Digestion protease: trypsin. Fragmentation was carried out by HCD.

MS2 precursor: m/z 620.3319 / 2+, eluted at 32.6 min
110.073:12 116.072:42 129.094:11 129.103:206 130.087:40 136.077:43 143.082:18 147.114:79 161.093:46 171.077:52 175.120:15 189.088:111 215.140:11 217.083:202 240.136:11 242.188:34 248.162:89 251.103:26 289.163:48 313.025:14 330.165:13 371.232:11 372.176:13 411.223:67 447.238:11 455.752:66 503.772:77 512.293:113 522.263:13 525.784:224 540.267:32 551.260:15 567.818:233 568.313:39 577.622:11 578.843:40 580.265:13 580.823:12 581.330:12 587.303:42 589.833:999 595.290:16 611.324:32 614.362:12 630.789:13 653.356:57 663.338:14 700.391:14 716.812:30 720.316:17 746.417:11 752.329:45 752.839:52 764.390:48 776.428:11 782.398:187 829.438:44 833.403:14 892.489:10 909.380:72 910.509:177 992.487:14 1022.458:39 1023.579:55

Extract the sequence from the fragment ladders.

The neutral mass is 1238.649 Da for the 2+ precursor at m/z 620.3319.

Stepping through the y ions from the C-terminus, beginning from water plus a proton (19.018):
y1 147.114: +128.096 = K
y2 248.162: +101.048 = T
y3 411.223: +163.061 = Y
y4 540.267: +129.044 = E
y5 653.356: +113.089 = L/I
y6 782.398: +129.042 = E
y8 1023.579: +241.181 = perhaps K + L/I (order unknown)
MH+ exceeds the last y ion by 216.08, corresponding to perhaps D + T, or E + S (order unknown)

b series, N-terminal end first, starting from the mass of a proton (1.007):
b2 217.083: +216.076 = perhaps D + T, or E + S (order unknown)
b3 330.165: +113.082 = L/I
b5 587.303: +257.138 = perhaps E + K, or R + T (order unknown)
b6 700.391: +113.088 = L/I
b7 829.438: +129.047 = E
b8 992.487: +163.049 = Y
Beyond the last b ion, up to the whole peptide (MH+, less water): 229.16 = perhaps K + T (order unknown)

The complement of y 782.398 lies 128.10 from b 330.165: K

The steps fix <216.076>LKELEYTK, where a mass stands for residues that they leave open. I and L are not distinguished.

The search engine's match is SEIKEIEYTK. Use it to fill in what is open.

Gap 216.076 -> SE (216.075)
Its calculated mass is 1238.639 Da, and the precursor gives 1238.649.

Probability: 0.99
Peak labels: 129.103 (y1-H2O) | 217.083 (b2) | 782.398 (y6) | 512.293 (y8++) | 189.088 (a2) | 248.162 (y2) | 147.114 (y1) | 503.772 (y8-NH3++) | 411.223 (y3) | 455.752 (y7++) | 653.356 (y5) | 1023.579 (y8) | 764.390 (y6-H2O) | 829.438 (b7) | 136.077 (immonium Y) | 587.303 (b5) | 130.087 (y1-NH3) | 611.324 (precursor-H2O++) | 540.267 (y4) | 992.487 (b8) | 700.391 (b6) | 330.165 (b3) | 372.176 (int(EIE)) | 522.263 (y4-H2O) | 371.232 (int(EIK)) | 447.238 (y7-NH3++) | 892.489 (y7-H2O)